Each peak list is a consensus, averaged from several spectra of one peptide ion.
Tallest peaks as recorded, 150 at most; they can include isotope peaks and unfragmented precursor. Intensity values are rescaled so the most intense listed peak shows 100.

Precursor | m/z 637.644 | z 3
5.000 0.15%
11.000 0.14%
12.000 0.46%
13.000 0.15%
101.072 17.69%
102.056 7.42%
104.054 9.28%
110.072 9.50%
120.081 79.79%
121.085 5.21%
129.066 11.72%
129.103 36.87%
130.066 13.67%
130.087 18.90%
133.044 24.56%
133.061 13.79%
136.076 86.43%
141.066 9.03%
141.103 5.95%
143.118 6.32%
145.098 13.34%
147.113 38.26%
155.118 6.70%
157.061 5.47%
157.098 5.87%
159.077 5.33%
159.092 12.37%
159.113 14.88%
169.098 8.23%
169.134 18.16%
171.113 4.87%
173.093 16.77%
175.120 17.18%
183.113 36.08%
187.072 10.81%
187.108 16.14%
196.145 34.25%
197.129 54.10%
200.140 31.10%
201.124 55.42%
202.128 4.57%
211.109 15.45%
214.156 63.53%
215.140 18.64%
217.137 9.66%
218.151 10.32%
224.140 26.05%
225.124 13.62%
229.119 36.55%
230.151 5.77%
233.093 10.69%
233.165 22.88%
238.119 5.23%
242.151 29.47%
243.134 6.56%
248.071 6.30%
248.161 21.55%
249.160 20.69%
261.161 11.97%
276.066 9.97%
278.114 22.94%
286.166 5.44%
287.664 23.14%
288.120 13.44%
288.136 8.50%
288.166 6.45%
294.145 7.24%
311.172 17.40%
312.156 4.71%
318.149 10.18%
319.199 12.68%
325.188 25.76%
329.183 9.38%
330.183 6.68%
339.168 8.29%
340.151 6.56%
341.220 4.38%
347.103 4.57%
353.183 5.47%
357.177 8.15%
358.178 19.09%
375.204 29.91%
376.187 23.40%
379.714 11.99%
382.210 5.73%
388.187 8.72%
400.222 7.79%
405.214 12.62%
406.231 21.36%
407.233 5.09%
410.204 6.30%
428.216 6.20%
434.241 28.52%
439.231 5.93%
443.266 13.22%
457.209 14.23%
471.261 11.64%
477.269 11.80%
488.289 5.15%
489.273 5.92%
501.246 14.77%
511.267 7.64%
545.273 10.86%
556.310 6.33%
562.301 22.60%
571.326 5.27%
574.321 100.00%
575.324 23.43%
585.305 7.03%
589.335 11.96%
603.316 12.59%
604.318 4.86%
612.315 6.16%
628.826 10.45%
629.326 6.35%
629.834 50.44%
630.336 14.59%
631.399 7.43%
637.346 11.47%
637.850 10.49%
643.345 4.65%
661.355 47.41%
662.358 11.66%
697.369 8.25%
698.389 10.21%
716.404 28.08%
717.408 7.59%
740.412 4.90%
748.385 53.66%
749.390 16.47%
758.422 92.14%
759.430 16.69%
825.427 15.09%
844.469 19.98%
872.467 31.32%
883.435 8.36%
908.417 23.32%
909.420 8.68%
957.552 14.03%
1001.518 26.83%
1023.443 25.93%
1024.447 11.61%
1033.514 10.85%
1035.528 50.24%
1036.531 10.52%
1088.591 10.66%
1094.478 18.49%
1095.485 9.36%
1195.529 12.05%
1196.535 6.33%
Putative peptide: EVFINITADC[Carbamidomethyl]SSPASTAK (prob. 99%)
Molecular formula: C81H131N21O30S
Calculated monoisotopic mass: 1909.9091 Da
Fragment annotation:
147.113 y1
218.151 y2
319.199 y3
406.231 y4
477.269 y5
574.321 y6
287.664 y6 2+
661.355 y7
748.385 y8
908.417 y9
1023.443 y10
1094.478 y11
1195.529 y12
229.119 b2
376.187 b3
489.273 b4
603.316 b5
716.404 b6
129.103 y1-H2O
130.087 y1-NH3
200.140 y2-H2O
556.310 y6-H2O
643.345 y7-H2O
211.109 b2-H2O
358.178 b3-H2O
471.261 b4-H2O
585.305 b5-H2O
698.389 b6-H2O
102.056 a1
201.124 a2
575.324 a5
288.120 int TAD
311.172 int NIT-H2O
329.183 int NIT
341.220 int INI
347.103 int ADC[Carbamidomethyl]
357.177 int PAST
375.204 int FIN
400.222 int NITA
428.216 int PASTA
488.289 int FINI
120.081 imm(F)
133.044 imm(C(cam))
121.085 imm(F) isotope
202.128 a2 isotope
288.166 y6 2+ isotope
407.233 y4 isotope
604.318 b5 isotope
662.358 y7 isotope
717.408 b6 isotope
749.390 y8 isotope
909.420 y9 isotope
1024.447 y10 isotope
1095.485 y11 isotope
1196.535 y12 isotope

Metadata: Sample organism: Escherichia coli. Fragmentation type: HCD.